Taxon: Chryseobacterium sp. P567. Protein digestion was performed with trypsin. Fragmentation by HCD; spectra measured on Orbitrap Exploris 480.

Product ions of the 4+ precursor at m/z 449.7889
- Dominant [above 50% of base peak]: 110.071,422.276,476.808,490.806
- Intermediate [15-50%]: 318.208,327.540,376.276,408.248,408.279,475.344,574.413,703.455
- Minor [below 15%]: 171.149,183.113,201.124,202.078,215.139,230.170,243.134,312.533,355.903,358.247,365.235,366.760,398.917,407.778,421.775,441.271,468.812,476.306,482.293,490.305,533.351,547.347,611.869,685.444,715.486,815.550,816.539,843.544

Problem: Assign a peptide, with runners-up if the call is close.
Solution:
* (+229.16)-K(+229.16)AGQHLEVVK(+229.16) - high

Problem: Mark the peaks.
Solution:
- imm(H), 110.07
- internal-LE-CO, 215.14
- intact tag, 230.17
- internal-LE, 243.13
- b5^3, 327.54
- b3^2, 358.25
- b6^3, 365.24
- y1, 376.28
- b7^3, 408.25
- b4^2, 422.28
- b8^3, 441.27
- y2, 475.34
- b5-NH3^2, 482.29
- b5^2, 490.81
- b6^2, 547.35
- y3, 574.41
- b7^2, 611.87
- y4-H2O, 685.44
- y4, 703.46
- b3, 715.49
- a4, 815.55
- y5, 816.54
- b4, 843.54

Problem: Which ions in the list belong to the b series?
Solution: b3, b4, b5, b6, b7 and b8.

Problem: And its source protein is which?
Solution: Triosephosphate isomerase (tpiA, A0A411DQL2, Chryseobacterium indologenes), residues 136 to 145.

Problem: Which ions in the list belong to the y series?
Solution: y1, y2, y3, y4 and y5.

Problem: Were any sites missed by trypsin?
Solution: Number missed: 1, directly after K1.